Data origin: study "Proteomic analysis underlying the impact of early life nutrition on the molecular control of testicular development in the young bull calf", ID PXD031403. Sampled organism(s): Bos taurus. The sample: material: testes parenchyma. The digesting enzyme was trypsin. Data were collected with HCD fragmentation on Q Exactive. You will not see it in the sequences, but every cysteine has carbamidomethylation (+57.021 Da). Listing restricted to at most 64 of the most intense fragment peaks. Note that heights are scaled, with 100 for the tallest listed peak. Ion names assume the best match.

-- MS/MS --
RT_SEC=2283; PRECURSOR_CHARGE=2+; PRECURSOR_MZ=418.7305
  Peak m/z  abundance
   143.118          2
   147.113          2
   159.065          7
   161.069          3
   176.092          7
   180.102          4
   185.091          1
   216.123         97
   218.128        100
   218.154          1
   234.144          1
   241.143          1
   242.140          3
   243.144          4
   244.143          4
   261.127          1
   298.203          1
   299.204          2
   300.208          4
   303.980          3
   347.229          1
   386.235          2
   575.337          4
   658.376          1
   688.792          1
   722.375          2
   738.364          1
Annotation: [(147.113, "y1 +K"), (234.144, "y2 +S"), (347.229, "y3 +L"), (575.337, "y5 +VE")]
Match: NFVELSK
Chance of being right: 0.85
Runners-up: none found
Theoretical neutral mass: 835.4440 Da
Error: +3.0 ppm
Explained intensity: 3%
Bond coverage: 4 of 6
Protein: Tetratricopeptide repeat and ankyrin repeat containing 1 (TRANK1, A0AAA9SEL9)
Organism: Bos taurus
Residues the ladder does not order: N1-F2, V3-E4